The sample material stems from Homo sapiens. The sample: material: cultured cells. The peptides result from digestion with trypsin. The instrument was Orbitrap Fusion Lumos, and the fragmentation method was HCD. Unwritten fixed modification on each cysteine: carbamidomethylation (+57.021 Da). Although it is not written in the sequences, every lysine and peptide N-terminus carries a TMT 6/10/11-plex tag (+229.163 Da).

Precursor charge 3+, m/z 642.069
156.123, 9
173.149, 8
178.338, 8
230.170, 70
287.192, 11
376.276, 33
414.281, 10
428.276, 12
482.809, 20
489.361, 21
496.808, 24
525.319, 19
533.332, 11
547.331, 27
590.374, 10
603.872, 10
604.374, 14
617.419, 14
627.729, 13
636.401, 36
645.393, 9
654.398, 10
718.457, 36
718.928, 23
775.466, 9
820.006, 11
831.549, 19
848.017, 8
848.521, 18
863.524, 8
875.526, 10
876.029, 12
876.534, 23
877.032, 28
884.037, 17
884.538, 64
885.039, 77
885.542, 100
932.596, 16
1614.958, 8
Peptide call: GPNKHTLTQIK (prob. 0.99)
Mods: only the fixed ones; Formula: C78[13C]12H153N20[15N]3O22; Matched intensity: 37%; Backbone bonds with an ion: 8 of 10; Taxon: Homo sapiens
Annotated peaks: 376.28 is y1, 489.36 is y2, 617.42 is y3, 831.55 is y5, 932.60 is y6, 287.19 is b1, 428.28 is b4^2, 496.81 is b5^2, 547.33 is b6^2, 603.87 is b7^2, 654.40 is b8^2, 645.39 is b8-H2O^2, 636.40 is precursor-NH3^3, 230.17 is whole tag, 604.37 is b7^2 iso1